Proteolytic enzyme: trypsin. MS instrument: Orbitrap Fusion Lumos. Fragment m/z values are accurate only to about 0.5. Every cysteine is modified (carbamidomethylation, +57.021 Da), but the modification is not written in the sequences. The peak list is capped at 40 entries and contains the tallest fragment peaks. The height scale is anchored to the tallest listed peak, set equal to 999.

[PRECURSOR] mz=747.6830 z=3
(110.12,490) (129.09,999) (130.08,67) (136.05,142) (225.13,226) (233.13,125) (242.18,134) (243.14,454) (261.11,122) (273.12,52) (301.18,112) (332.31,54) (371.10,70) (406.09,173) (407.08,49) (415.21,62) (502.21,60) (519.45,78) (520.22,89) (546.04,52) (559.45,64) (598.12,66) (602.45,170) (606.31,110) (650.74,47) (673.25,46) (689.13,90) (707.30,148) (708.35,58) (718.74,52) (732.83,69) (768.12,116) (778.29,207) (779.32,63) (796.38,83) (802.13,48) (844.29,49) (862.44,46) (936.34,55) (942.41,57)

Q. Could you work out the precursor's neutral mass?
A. Using (m/z − 1.00728) × 3, the mass is 2240.027 Da.

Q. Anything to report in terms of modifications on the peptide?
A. Nope.

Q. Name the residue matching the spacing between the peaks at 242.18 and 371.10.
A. The gap amounts to 128.92; the matching residue is glutamate (E) at residue mass 129.04.

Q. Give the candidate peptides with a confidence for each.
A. LKEESRDEESPYATSLYHS, 99%

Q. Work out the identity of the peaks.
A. 243.14 [y2]; 406.09 [y3]; 606.31 [y5]; 707.30 [y6]; 778.29 [y7]; 520.22 [y9²⁺]; 242.18 [b2]; 371.10 [b3]; 602.45 [b10²⁺]; 650.74 [b11²⁺]; 768.12 [b13²⁺]; 225.13 [b2-NH3 or y2-H2O]; 110.12 [imm H]; 136.05 [imm Y]; 407.08 [y3 13C]; 708.35 [y6 13C]; 779.32 [y7 13C]

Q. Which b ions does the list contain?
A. b2, b3, b10, b11 and b13.

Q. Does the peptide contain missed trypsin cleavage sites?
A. 2 found, after K2 and R6.

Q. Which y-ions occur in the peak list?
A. y2, y3, y5, y6, y7 and y9.

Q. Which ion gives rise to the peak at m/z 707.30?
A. m/z 707.30 is due to y6, that is, the last 6 residues (TSLYHS), charge 1+.